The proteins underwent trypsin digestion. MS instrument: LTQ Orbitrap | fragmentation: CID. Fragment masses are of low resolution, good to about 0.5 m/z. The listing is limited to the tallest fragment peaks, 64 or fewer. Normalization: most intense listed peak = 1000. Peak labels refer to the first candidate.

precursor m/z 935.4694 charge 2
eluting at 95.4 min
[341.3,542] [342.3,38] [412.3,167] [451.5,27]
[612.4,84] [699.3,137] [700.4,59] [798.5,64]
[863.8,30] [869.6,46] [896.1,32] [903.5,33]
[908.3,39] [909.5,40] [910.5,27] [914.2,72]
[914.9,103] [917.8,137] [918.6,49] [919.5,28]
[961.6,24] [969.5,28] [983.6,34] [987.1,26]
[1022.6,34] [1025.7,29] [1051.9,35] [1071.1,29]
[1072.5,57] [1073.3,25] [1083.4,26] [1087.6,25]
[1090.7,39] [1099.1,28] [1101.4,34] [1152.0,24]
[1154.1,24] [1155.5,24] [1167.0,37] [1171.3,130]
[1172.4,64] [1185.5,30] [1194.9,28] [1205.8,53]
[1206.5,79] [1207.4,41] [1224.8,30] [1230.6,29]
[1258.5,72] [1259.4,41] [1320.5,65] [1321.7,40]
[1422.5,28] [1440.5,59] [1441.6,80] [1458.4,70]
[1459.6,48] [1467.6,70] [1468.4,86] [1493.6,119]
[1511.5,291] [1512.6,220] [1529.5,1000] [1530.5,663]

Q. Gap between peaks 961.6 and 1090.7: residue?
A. The gap amounts to 129.1; the matching residue is glutamate (E) at residue mass 129.0.

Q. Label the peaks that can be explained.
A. 341.3 = y3, 412.3 = y4, 612.4 = y6, 699.3 = y7, 700.4 = y7 isotope, 798.5 = y8, 909.5 = b8, 910.5 = b8 isotope, 961.6 = y9, 1090.7 = y10, 1171.3 = b10, 1172.4 = b10 isotope, 1230.6 = a11, 1258.5 = b11, 1259.4 = b11 isotope, 1320.5 = y12, 1441.6 = b13-NH3, 1458.4 = b13, 1459.6 = b13 isotope, 1467.6 = y13, 1511.5 = b14-H2O, 1512.6 = b14-H2O isotope, 1529.5 = b14, 1530.5 = b14 isotope

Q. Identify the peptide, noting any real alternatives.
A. GVFVFDDEYVSTVAPPK
Confidence: confident, 99%

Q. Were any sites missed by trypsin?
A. There are none.

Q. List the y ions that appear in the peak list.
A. y3, y4, y6, y7, y8, y9, y10, y12 and y13.